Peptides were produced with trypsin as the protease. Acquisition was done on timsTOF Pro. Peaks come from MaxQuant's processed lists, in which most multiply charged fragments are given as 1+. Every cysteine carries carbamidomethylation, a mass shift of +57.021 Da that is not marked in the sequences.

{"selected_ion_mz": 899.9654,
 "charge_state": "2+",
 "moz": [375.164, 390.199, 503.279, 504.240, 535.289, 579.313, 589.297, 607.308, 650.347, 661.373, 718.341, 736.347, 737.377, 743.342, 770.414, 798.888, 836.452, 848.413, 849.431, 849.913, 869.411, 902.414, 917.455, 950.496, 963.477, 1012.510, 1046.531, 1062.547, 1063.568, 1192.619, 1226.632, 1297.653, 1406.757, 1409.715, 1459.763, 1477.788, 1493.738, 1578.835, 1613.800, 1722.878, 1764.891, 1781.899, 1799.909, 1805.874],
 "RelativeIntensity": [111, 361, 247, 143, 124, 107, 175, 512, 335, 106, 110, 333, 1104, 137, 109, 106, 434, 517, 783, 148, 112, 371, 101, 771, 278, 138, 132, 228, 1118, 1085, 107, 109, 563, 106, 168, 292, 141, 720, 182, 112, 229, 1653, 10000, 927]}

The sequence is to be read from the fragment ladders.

Neutral mass 1797.916 Da (precursor m/z 899.9654, 2+).

Take water plus a proton (19.018) as the start and read the y series from the C-terminus:
y? 390.199: +371.181 = residues left unassigned
y? 503.279: +113.080 = L/I
y? 650.347: +147.068 = F
y? 737.377: +87.030 = S
y? 836.452: +99.075 = V
y? 950.496: +114.044 = N
y? 1063.568: +113.072 = L/I
y? 1192.619: +129.051 = E
y? 1406.757: +214.138 = a gap, perhaps L/I + T
y? 1477.788: +71.031 = A
y? 1578.835: +101.047 = T
The gap from the last y ion to the whole peptide (MH+) is 220.09, which corresponds to a gap, perhaps G + Y

b series from the N-terminal end, starting value H+ (1.007):
b? 607.308: +606.301 = residues left unassigned
b? 736.347: +129.039 = E
b? 849.431: +113.084 = L/I
b? 963.477: +114.046 = N
b? 1062.547: +99.070 = V
b? 1409.715: +347.168 = residues left unassigned
Going from the last b ion to the whole peptide (MH+ minus water): 371.20 = residues left unassigned

Combined: [220.09]TA[214.138]ELNVSFL[371.181]. These steps give only the mass of each gap. Read L as L or I.

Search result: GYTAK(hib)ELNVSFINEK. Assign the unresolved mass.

The gap of 220.09 is GY, calculated 220.085.
The gap of 214.138 is K(hib), calculated 214.132.
The gap of 371.181 is NEK, calculated 371.180.
Its calculated mass is 1797.915 Da, and the precursor gives 1797.916.

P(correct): 0.90
Ions assigned:
* 1063.568 = y9
* 737.377 = y6
* 1192.619 = y10
* 849.431 = b7
* 950.496 = y8
* 1578.835 = y13
* 1406.757 = y11
* 607.308 = b5
* 836.452 = y7
* 390.199 = y3
* 650.347 = y5
* 736.347 = b6
* 1477.788 = y12
* 963.477 = b8
* 503.279 = y4
* 1062.547 = b9
* 589.297 = b5-H2O
* 1459.763 = y12-H2O
* 1046.531 = y9-NH3
* 375.164 = b4-H2O
* 718.341 = b6-H2O
* 579.313 = a5
* 1409.715 = b12